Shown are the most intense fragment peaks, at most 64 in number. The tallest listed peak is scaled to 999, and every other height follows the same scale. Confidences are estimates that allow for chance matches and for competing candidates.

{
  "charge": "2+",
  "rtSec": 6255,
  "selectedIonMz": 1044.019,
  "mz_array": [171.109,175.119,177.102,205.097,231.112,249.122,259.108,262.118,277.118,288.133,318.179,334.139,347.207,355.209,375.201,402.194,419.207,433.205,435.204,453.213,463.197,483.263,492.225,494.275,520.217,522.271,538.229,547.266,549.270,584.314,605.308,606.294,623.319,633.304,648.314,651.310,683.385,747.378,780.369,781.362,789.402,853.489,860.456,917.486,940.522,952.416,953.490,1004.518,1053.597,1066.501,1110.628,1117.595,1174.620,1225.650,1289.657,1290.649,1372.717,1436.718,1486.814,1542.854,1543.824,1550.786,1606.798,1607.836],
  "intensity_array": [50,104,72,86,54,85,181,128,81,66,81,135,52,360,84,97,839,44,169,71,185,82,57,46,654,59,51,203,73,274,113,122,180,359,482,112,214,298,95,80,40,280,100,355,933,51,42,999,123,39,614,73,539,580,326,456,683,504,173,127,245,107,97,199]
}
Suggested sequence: EFGFGLFDGISGLVTQPM(ox)R
How sure: 99%
Elemental formula: C95H143N23O28S; Calculated mass: 2086.0194 Da; Matched intensity: 85%; Cleavages seen: 15 of 18; Source protein: Glycosyltransferase family 28 N-terminal domain-containing protein (SMACR_05173, A0A8S8ZVY4); Taxon: Sordaria macrospora; Measured neutral mass: 2086.023 Da
Peak identities:
| m/z | ion |
|---|---|
| 175.119 | y1 +R |
| 419.207 | y3 +PM(ox) |
| 547.266 | y4 +Q |
| 648.314 | y5 +T |
| 747.378 | y6 +V |
| 860.456 | y7 +L |
| 917.486 | y8 +G |
| 1004.518 | y9 +S |
| 1117.595 | y10 +I |
| 1174.620 | y11 +G |
| 1289.657 | y12 +D |
| 1436.718 | y13 +F |
| 277.118 | b2 +EF |
| 334.139 | b3 +G |
| 538.229 | b5 +FG |
| 651.310 | b6 +L |
| 355.209 | y3-CH4SO |
| 483.263 | y4-CH4SO |
| 584.314 | y5-CH4SO |
| 683.385 | y6-CH4SO |
| 853.489 | y8-CH4SO |
| 940.522 | y9-CH4SO |
| 1053.597 | y10-CH4SO |
| 1110.628 | y11-CH4SO |
| 1225.650 | y12-CH4SO |
| 1372.717 | y13-CH4SO |
| 259.108 | b2-H2O |
| 463.197 | b4-H2O |
| 520.217 | b5-H2O |
| 633.304 | b6-H2O |
| 780.369 | b7-H2O |
| 952.416 | b9-H2O |
| 249.122 | a2 |
| 623.319 | a6 |
| 177.102 | int FG-CO |
| 205.097 | int FG |
| 262.118 | int GFG |
| 318.179 | int FGL |
| 375.201 | int GFGL |
| 433.205 | int GLFD |
| 1290.649 | y12 isotope |

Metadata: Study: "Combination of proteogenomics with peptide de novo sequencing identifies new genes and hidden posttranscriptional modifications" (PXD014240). The sample was taken from Sordaria macrospora. Recorded for this sample: strain: R19027 (wild type); genotype: wild type; genome: PRJNA391581; material: mycelium; time: 7 days; medium: BMM liquid medium; method: trypsin digestion, pH 8. The proteins were cleaved with trypsin.